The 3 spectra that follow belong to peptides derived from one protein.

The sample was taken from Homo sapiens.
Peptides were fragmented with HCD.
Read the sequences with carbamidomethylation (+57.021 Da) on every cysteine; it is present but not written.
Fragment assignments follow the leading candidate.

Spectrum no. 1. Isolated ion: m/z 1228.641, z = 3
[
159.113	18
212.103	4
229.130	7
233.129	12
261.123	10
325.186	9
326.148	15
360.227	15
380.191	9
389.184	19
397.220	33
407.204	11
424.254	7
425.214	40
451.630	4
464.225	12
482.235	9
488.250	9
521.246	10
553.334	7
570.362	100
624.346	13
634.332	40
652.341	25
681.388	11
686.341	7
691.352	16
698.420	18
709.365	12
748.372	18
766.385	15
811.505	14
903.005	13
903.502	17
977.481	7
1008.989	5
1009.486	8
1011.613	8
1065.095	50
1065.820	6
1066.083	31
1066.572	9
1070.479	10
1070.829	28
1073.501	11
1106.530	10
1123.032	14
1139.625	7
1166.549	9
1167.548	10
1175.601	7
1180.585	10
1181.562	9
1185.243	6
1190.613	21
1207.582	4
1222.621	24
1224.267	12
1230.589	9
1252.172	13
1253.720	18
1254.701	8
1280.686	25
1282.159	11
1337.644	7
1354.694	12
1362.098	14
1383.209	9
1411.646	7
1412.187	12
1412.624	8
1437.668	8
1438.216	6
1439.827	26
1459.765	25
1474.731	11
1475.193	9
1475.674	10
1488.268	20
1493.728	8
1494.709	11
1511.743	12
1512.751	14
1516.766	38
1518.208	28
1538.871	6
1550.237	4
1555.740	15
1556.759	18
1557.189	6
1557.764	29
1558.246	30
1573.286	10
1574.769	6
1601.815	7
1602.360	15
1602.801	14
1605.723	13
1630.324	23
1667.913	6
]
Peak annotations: y3 = 360.227, y5 = 570.362, y6 = 698.420, y7 = 811.505, y9 = 1011.613, y11 = 1253.720, y13 = 1439.827, y14 = 1538.871, y15 = 1667.913, y16^2+ = 903.005, y20^2+ = 1065.095, y24^2+ = 1252.172, y25^2+ = 1280.686, y29^2+ = 1459.765, y30^2+ = 1488.268, y31^2+ = 1516.766, y33^2+ = 1601.815, y34^2+ = 1630.324, b3 = 212.103, b5 = 326.148, b6 = 425.214, b7 = 482.235, b9 = 652.341, b10 = 709.365, b11 = 766.385, b14 = 977.481, b16 = 1181.562, b20 = 1555.740, b25^2+ = 1008.989, b26^2+ = 1073.501, b27^2+ = 1123.032, b28^2+ = 1166.549, b34^2+ = 1493.728, b35^2+ = 1557.764, y5-NH3 = 553.334, y6-NH3 = 681.388, b6-H2O = 407.204, b7-H2O = 464.225, b8-H2O = 521.246, b9-H2O = 634.332, b10-H2O = 691.352, b11-H2O = 748.372, b15-H2O = 1106.530, a6 = 397.220, a9 = 624.346, p-H2O^3+ = 1222.621, int. YP-CO = 233.129, int. YP = 261.123, int. PLN = 325.186, int. IHE = 380.191, int. PLNV = 424.254, y16^2+ isotope = 903.502, b25^2+ isotope = 1009.486
Candidate: GGPGGVGGLGGPGGFGPGGYPGGIHEVSVNQSLLQPLNVK
Estimated confidence: confident
Alternative assignments: n/a

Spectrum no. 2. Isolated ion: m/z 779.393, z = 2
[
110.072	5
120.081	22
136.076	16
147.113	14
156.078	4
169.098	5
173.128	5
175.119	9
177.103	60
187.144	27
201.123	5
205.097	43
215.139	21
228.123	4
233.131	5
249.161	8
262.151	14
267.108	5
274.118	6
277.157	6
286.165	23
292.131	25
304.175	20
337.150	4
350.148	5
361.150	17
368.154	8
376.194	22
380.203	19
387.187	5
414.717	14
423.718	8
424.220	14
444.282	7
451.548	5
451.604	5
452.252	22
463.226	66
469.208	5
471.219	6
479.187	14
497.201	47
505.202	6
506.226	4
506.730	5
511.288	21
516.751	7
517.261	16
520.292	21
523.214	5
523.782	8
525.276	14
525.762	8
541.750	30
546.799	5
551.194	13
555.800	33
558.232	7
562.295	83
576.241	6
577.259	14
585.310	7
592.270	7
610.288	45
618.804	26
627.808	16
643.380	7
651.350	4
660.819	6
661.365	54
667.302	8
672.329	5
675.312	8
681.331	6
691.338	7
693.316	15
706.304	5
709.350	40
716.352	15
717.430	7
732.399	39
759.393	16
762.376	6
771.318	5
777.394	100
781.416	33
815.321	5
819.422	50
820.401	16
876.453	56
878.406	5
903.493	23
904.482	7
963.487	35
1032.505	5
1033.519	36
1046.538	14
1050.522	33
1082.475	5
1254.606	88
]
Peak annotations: y1 = 175.119, y2 = 262.151, y4 = 376.194, y5 = 463.226, y6 = 562.295, y7 = 661.365, y8 = 732.399, y10 = 876.453, y11 = 963.487, y12 = 1050.522, y12^2+ = 525.762, y14 = 1254.606, y14^2+ = 627.808, b2 = 304.175, y12-H2O = 1032.505, y14-H2O^2+ = 618.804, b2-H2O = 286.165, int. GFS-H2O = 274.118, int. GFS = 292.131, imm F = 120.081
Candidate: FRGFSSGSAVVSGGSR
Estimated confidence: confident
Alternative assignments: n/a

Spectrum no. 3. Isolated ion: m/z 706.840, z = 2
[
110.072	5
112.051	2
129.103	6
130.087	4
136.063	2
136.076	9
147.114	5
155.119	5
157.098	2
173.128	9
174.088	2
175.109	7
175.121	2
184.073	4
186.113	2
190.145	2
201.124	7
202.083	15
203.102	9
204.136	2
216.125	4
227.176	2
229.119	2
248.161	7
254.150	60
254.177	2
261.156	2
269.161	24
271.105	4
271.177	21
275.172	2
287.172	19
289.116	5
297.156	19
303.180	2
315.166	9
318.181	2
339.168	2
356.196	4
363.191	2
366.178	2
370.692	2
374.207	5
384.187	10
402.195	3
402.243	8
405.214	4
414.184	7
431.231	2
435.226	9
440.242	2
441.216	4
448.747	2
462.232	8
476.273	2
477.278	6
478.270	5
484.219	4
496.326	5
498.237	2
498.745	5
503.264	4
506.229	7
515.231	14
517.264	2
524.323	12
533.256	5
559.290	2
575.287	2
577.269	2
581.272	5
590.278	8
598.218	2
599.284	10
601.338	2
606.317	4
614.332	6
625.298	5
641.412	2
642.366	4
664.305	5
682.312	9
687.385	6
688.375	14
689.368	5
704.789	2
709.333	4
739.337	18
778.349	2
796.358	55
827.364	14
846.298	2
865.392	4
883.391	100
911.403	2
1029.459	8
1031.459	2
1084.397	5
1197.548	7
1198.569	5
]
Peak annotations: y1 = 147.114, y2 = 204.136, y3 = 261.156, y4 = 318.181, y5 = 405.214, y6 = 462.232, y7 = 625.298, y8 = 682.312, y9 = 739.337, y10 = 796.358, y11 = 883.391, y12^2+ = 498.745, y15 = 1197.548, y15^2+ = 599.284, y1-H2O = 129.103, y1-NH3 = 130.087, y8-H2O = 664.305, y10-H2O = 778.349, y11-H2O = 865.392, y13-H2O^2+ = 533.256, y15-H2O^2+ = 590.278, int. GGS-H2O = 184.073, int. GGS = 202.083, int. GGSI = 315.166, imm Y = 136.076
Candidate: SKGGSISGGGYGSGGGK
Estimated confidence: fairly confident
Alternative assignments: n/a

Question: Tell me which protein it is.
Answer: Keratin, type II cytoskeletal 2 epidermal (KRT2, P35908).

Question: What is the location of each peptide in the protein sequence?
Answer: FRGFSSGSAVVSGGSR (19-34), GGPGGVGGLGGPGGFGPGGYPGGIHEVSVNQSLLQPLNVK (127-166), SKGGSISGGGYGSGGGK (579-595).

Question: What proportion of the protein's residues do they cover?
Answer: The covered part amounts to 73 of 639 residues (11%).